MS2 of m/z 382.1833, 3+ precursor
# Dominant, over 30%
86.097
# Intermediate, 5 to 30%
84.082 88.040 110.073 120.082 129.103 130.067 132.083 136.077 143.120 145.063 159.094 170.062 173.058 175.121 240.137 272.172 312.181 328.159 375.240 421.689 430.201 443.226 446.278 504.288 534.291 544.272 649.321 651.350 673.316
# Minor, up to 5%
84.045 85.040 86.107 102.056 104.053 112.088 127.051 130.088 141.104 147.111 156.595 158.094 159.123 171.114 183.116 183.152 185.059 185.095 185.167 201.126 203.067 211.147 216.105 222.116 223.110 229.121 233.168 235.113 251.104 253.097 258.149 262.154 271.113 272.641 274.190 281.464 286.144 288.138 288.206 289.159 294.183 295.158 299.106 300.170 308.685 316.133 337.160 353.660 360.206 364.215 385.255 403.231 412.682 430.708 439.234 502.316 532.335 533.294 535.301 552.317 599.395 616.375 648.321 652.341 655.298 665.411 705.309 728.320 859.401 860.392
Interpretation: DGLWETMHR 99%
Formula: C49H73N15O15S | Calculated mass: 1143.5131 Da | Intensity explained: 58% | Bonds covered: 7 of 8 | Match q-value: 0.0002 | Precursor neutral mass: 1143.528 Da | Termini: one end was not made by the enzyme
Explained peaks:
84.05 imm(E-H2O)
86.10 imm(L/I)
88.04 a1
102.06 imm(E)
104.05 imm(M)
110.07 imm(H)
112.09 imm(R-NH3)
143.12 internal GL-CO
145.06 a2
156.60 y2^2
158.09 y1-NH3
159.09 imm(W)
171.11 internal GL
173.06 b2
175.12 y1
222.12 y3^2
258.15 a3
272.64 y4^2
286.14 b3
288.14 internal WE-CO
295.16 y2-NH3
312.18 y2
316.13 internal WE
328.16 y5-H2O^2
337.16 y5^2
421.69 y6-NH3^2
430.20 y6^2
443.23 y3
544.27 y4
655.30 y5-H2O
673.32 y5
859.40 y6

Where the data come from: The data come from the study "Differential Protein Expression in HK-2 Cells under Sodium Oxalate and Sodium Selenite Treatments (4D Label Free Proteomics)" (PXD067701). The sample derives from Homo sapiens. Sample conditions: strain: HK-2; material: cells; treatment: sodium oxalate. Proteins were digested with trypsin. MS/MS on Q Exactive, fragmentation by HCD.